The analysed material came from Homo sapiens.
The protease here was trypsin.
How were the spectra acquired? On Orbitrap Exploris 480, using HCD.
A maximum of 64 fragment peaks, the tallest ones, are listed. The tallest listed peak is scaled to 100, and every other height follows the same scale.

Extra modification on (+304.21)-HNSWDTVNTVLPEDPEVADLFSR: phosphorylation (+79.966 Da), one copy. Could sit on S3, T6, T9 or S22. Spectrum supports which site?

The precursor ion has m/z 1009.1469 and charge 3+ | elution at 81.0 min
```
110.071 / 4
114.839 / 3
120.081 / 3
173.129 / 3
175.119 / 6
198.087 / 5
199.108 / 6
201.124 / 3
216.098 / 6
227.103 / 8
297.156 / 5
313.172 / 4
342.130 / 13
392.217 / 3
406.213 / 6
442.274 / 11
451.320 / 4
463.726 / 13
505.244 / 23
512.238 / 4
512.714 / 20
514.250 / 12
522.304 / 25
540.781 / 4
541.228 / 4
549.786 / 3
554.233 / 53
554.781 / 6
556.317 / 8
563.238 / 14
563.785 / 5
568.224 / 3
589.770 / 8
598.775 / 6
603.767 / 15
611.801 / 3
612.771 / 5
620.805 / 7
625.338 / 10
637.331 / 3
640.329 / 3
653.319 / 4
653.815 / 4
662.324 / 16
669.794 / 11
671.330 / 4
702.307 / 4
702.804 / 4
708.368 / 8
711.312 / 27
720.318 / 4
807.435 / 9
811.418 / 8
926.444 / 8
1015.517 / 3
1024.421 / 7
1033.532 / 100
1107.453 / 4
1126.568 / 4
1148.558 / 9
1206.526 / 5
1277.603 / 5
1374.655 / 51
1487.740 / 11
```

The modification must be on S3, not on T6, to fit b5²⁺ at 512.714 and b5 at 1024.421. Ion evidence (b5²⁺ at 512.714, b6²⁺ at 563.238 and b8²⁺ at 669.794) fits S3, not T9. Localization to S3 is in line with y4 at 522.304, y9 at 1033.532 and y12 at 1374.655; localization to S22 is not. Localized to S3: (+304.21)-HNS(+79.97)WDTVNTVLPEDPEVADLFSR.

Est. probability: 0.99
Assigned peaks:
m/z 1033.532: y9
m/z 554.233: b6-H2O²⁺
m/z 1374.655: y12
m/z 711.312: b9-H2O²⁺
m/z 522.304: y4
m/z 512.714: b5²⁺
m/z 603.767: b7-H2O²⁺
m/z 563.238: b6²⁺
m/z 463.726: b5-H3PO4²⁺
m/z 342.130: int. PED
m/z 514.250: b6-H3PO4²⁺
m/z 442.274: b1
m/z 669.794: b8²⁺
m/z 1487.740: y13
m/z 625.338: b3-H3PO4
m/z 807.435: y7
m/z 1148.558: y10
m/z 556.317: b2
m/z 811.418: b4-H3PO4
m/z 708.368: y6
m/z 926.444: b5-H3PO4
m/z 227.103: int. PE
m/z 620.805: b8-H3PO4²⁺
m/z 1024.421: b5
m/z 175.119: y1
m/z 199.108: int. PE-CO
m/z 216.098: int. NT
m/z 406.213: b4-H3PO4²⁺
m/z 198.087: int. NT-H2O
m/z 612.771: b7²⁺
m/z 563.785: b7-H3PO4²⁺
m/z 1206.526: b7-H2O
m/z 1277.603: y11
m/z 1107.453: b6-H2O
m/z 1126.568: b7-H3PO4
m/z 110.071: imm. H
m/z 671.330: b9-H3PO4²⁺
m/z 720.318: b9²⁺
m/z 512.238: int. PEVAD
m/z 313.172: b3-H3PO4²⁺
m/z 568.224: int. PEDPE
m/z 201.124: int. TV
m/z 120.081: imm. F
m/z 1015.517: y9-H2O
m/z 173.129: int. TV-CO
m/z 637.331: y5